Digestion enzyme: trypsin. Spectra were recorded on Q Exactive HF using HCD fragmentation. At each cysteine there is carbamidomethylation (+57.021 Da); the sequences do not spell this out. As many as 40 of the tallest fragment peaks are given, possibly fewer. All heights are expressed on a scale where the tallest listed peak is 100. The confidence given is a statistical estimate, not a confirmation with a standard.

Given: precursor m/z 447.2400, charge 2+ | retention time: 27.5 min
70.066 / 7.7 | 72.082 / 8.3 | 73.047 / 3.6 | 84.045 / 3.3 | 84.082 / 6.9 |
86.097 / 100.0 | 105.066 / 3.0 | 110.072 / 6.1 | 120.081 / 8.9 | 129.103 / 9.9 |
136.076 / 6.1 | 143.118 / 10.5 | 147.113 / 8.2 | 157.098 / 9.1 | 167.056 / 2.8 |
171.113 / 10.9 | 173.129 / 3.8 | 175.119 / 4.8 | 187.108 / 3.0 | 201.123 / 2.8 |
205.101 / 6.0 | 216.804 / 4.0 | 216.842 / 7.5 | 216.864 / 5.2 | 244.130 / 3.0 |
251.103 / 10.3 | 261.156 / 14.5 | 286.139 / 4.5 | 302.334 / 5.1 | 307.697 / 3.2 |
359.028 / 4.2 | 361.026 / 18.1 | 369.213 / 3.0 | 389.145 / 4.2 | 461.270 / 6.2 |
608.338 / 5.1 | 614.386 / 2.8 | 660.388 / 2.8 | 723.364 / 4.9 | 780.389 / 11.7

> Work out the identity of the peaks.
147.11 -> y1, 261.16 -> y2, 461.27 -> y4, 608.34 -> y5, 723.36 -> y6, 780.39 -> y7, 171.11 -> b2, 286.14 -> b3, 129.10 -> y1-H2O, 244.13 -> y2-NH3, 143.12 -> a2, 173.13 -> internal SI-CO, 201.12 -> internal SI, 84.08 -> imm. K-NH3, 86.10 -> imm. L/I, 120.08 -> imm. F

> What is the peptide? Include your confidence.
LGDFSINK
Confidence in the match: high
Not ruled out: -

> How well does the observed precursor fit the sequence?
The computed m/z is 447.2400; the error is therefore 0.0 ppm.